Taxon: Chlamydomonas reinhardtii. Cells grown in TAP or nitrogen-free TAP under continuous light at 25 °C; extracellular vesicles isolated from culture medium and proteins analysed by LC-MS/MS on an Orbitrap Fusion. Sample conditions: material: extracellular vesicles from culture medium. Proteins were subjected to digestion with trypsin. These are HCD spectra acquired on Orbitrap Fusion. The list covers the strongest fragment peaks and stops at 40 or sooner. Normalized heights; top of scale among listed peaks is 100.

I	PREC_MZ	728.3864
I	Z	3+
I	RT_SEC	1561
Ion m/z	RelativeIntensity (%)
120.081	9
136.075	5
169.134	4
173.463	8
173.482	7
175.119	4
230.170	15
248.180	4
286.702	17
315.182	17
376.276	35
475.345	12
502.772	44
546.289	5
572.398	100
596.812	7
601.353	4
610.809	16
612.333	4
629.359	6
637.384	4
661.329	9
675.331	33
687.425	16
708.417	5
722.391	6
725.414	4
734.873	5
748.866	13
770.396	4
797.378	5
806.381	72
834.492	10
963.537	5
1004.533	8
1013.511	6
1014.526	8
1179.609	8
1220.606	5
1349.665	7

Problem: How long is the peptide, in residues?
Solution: 14 amino acid residues.

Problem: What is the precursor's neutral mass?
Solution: Result 2182.137 Da; calc: (m/z − 1.00728) × 3.

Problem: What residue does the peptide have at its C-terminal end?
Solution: It is lysine (K).

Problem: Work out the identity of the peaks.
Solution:
376.28 y1 +K[+229.1629]
475.35 y2 +V
572.40 y3 +P
286.70 y3++
687.43 y4 +D
834.49 y5 +F
963.54 y6 +E
1179.61 y8 +SE
629.36 b3 +[+229.1629]-RQD
315.18 b3++
1004.53 b6 +LFD
502.77 b6++
546.29 b7++ +S
1220.61 b8 +E
610.81 b8++
1349.67 b9 +E
675.33 b9++
748.87 b10++ +F
806.38 b11++ +D
612.33 b3-NH3
725.41 b4-NH3
797.38 b11-H2O++
120.08 imm(F)
230.17 cleaved tag

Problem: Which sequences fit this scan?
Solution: [+229.1629]-RQDLFDSEEFDPVK[+229.1629]
Posterior probability: 0.99
Could also be: nothing close

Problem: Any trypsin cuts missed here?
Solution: The sequence shows 1: after R1.

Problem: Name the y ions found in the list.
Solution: y1, y2, y3, y4, y5, y6 and y8.

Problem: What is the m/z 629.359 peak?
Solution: That's b3 at m/z 629.359, in other words the first 3 residues (RQD), charge 1+.